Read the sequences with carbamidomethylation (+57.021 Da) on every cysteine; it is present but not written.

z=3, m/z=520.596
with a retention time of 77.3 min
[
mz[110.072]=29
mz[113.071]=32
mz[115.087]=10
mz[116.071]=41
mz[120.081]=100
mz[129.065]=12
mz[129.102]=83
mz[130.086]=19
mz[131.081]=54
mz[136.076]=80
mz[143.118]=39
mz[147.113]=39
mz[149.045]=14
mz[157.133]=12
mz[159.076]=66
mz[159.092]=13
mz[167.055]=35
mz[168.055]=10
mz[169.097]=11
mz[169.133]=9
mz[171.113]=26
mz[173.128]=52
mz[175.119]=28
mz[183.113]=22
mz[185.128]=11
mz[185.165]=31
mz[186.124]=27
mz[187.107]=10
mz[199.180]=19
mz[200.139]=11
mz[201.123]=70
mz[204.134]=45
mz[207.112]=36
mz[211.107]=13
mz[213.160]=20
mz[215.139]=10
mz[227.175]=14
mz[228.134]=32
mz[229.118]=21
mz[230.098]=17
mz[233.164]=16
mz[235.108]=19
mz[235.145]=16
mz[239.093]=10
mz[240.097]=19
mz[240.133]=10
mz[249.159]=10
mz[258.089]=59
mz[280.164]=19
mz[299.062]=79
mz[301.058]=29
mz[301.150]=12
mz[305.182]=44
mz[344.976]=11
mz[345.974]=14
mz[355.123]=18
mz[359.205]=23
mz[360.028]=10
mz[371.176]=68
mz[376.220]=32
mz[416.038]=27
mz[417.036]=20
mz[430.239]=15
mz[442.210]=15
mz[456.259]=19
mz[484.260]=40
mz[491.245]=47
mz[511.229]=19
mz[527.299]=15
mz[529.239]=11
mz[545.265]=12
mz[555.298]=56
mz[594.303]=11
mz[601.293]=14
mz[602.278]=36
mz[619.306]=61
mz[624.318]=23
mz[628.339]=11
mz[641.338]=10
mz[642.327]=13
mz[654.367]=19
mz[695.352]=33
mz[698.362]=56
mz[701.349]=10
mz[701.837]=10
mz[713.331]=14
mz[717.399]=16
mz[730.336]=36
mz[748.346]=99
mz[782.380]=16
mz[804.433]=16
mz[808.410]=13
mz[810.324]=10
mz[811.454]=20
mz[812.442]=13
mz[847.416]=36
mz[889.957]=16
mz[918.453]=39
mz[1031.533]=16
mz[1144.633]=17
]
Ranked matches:
- GTPCLIAVEQDATGK 99%
Modifications: only the fixed ones
Theoretical neutral mass: 1558.7661 Da
Share of listed intensity explained: 43%
Backbone bonds with an ion: 12 of 14
Precursor neutral mass: 1558.766 Da
Labelled peaks:
y7 748.35
y1-18 129.10
internal PCL 371.18
b2 159.08
y6 619.31
internal PCLIA 555.30
a2 131.08
y5 491.25
y2 204.13
y3 305.18
internal PCLI 484.26
y1 147.11
y9 918.45
y6-17 602.28
y7-18 730.34
y8 847.42
b7-18 695.35
y4 376.22
a3 228.13
y2-18 186.12
b6-18 624.32
internal PCLIAV 654.37
y1-17 130.09
b5-18 511.23
y11 1144.63
y10 1031.53
y6-18 601.29
b8 812.44
b6 642.33
y6-18^2 301.15
b5 529.24
y13^2 701.35
y2-17 187.11

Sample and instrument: The digestion used trypsin.